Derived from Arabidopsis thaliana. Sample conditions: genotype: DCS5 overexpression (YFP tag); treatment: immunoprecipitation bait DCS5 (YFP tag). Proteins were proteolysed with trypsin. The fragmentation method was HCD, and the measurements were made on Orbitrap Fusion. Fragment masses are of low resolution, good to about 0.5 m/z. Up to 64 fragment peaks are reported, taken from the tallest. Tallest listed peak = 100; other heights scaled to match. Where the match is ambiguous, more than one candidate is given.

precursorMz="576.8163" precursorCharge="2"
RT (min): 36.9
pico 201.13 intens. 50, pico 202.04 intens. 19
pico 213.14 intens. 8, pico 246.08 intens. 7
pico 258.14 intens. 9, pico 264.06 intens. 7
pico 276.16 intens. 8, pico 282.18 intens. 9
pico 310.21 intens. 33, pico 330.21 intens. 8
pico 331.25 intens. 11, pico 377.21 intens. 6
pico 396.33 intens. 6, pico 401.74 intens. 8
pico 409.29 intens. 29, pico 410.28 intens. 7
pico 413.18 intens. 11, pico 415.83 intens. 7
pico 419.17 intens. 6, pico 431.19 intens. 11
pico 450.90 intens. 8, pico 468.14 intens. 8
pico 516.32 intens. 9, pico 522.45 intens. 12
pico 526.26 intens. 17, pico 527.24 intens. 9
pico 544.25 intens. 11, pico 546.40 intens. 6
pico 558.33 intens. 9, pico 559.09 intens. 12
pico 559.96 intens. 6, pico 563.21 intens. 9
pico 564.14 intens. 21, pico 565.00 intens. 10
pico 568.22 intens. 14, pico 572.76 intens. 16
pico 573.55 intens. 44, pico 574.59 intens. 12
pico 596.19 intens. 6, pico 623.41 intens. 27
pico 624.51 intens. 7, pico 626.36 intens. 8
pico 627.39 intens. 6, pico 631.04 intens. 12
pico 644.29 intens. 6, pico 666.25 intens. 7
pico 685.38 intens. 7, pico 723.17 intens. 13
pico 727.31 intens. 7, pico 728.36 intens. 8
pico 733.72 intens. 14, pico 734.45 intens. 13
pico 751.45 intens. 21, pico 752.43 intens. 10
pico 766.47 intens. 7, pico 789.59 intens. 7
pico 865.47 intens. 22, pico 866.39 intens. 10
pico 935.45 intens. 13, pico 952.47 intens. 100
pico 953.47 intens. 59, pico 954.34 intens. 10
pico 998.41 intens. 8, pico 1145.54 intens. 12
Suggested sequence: SLSNQTIVYK
Chance of being right: 0.99
Lower-ranked matches: none
PTMs: none
Precursor mass error: -0.5 ppm
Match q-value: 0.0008
Precursor neutral mass: 1151.618 Da
Specificity: one end was not made by the enzyme
Order taken from the database: S1-L2, Y9-K10
Fragment ions:
* 310.21 = y2
* 409.29 = y3
* 522.45 = y4
* 623.41 = y5
* 751.45 = y6
* 865.47 = y7
* 952.47 = y8
* 201.13 = b2
* 734.45 = y6-17
* 935.45 = y8-17
* 727.31 = b7-17
* 410.28 = y3 isotope
* 624.51 = y5 isotope
* 752.43 = y6 isotope
* 866.39 = y7 isotope
* 953.47 = y8 isotope